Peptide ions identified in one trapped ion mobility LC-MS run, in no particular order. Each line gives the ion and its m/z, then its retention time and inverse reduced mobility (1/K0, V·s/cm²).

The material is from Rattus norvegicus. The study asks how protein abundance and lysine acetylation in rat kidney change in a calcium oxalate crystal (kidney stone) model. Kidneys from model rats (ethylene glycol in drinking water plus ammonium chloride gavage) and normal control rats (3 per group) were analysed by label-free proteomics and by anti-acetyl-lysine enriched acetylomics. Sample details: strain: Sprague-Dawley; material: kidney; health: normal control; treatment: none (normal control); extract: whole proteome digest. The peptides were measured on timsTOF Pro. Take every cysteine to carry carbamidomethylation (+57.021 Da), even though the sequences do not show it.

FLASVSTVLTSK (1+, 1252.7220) RT 57.7 min; 1/K0 = 1.328
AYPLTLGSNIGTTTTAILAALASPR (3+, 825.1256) RT 85.4 min; 1/K0 = 1.086
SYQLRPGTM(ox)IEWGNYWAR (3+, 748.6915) RT 63.4 min; 1/K0 = 0.924
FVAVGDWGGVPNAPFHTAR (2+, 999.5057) RT 64.6 min; 1/K0 = 1.229
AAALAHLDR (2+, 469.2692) RT 13.6 min; 1/K0 = 0.871
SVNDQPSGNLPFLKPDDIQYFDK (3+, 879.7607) RT 74.7 min; 1/K0 = 0.932
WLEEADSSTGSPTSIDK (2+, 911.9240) RT 38.0 min; 1/K0 = 1.130
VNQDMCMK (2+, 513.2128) RT 10.7 min; 1/K0 = 0.869
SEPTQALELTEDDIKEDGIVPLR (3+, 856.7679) RT 73.9 min; 1/K0 = 0.966
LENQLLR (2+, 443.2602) RT 25.2 min; 1/K0 = 0.833
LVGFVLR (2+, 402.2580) RT 53.7 min; 1/K0 = 0.785
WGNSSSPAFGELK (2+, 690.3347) RT 45.0 min; 1/K0 = 0.988
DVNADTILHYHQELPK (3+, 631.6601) RT 47.4 min; 1/K0 = 0.929
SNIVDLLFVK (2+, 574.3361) RT 79.9 min; 1/K0 = 0.913
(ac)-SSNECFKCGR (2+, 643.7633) RT 10.9 min; 1/K0 = 0.950
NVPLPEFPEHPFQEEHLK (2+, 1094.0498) RT 57.9 min; 1/K0 = 1.235
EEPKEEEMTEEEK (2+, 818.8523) RT 9.1 min; 1/K0 = 1.079
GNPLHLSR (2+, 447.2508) RT 15.1 min; 1/K0 = 0.828
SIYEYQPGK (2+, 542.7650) RT 23.3 min; 1/K0 = 0.867
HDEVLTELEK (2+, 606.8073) RT 29.5 min; 1/K0 = 0.939
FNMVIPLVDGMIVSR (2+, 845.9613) RT 82.2 min; 1/K0 = 1.103
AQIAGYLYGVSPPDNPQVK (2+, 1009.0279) RT 59.1 min; 1/K0 = 1.210
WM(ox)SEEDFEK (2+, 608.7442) RT 24.4 min; 1/K0 = 0.927
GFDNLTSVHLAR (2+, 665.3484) RT 42.9 min; 1/K0 = 1.009
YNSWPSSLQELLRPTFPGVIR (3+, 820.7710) RT 80.5 min; 1/K0 = 1.046
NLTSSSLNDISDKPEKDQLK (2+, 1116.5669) RT 29.6 min; 1/K0 = 1.266
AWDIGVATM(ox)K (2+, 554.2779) RT 49.1 min; 1/K0 = 0.903
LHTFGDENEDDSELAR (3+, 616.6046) RT 26.7 min; 1/K0 = 0.845
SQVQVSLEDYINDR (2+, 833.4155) RT 58.8 min; 1/K0 = 1.111
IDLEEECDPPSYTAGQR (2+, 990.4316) RT 37.7 min; 1/K0 = 1.143
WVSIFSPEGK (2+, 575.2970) RT 61.1 min; 1/K0 = 0.888
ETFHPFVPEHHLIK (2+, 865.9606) RT 34.2 min; 1/K0 = 1.113
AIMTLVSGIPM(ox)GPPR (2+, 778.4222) RT 66.3 min; 1/K0 = 1.049
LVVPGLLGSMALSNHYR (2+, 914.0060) RT 74.9 min; 1/K0 = 1.259
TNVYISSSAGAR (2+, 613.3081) RT 18.1 min; 1/K0 = 0.942
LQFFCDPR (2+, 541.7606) RT 48.3 min; 1/K0 = 0.889
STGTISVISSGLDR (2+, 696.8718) RT 46.5 min; 1/K0 = 1.018
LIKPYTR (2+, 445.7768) RT 11.4 min; 1/K0 = 0.851
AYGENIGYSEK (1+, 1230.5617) RT 19.4 min; 1/K0 = 1.295
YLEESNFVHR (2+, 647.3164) RT 26.3 min; 1/K0 = 0.997
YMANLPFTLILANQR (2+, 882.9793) RT 81.1 min; 1/K0 = 1.141
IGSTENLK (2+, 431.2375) RT 9.9 min; 1/K0 = 0.787